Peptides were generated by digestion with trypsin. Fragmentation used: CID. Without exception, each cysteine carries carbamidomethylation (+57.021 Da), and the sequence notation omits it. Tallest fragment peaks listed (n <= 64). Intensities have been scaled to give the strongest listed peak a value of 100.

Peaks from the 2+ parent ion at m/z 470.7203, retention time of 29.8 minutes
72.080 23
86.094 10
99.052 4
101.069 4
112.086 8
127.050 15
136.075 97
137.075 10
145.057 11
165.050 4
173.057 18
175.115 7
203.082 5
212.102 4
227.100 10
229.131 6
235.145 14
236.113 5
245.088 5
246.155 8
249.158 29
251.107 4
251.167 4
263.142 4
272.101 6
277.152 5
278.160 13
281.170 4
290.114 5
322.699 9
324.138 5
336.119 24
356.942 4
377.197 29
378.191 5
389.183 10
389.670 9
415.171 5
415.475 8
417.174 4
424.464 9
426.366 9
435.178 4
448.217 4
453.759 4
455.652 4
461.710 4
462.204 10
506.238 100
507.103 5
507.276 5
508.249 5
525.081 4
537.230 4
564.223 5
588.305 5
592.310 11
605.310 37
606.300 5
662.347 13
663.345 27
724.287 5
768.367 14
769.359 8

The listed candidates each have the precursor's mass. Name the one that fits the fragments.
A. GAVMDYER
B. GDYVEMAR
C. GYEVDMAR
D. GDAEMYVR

Chosen: B (GDYVEMAR). Matched b and y ions by option: 0 for A, 8 for B, 3 for C and 2 for D.

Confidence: 90%
Ion assignments:
ion	m/z
V immonium	72.080
R-NH3 immonium	112.086
Y immonium	136.075
b2	173.057
y2-NH3	229.131
y2	246.155
b3	336.119
y3	377.197
b4-H2O	417.174
precursor-H2O++	461.710
precursor-NH3++	462.204
y4	506.238
b5	564.223
y5	605.310
y6	768.367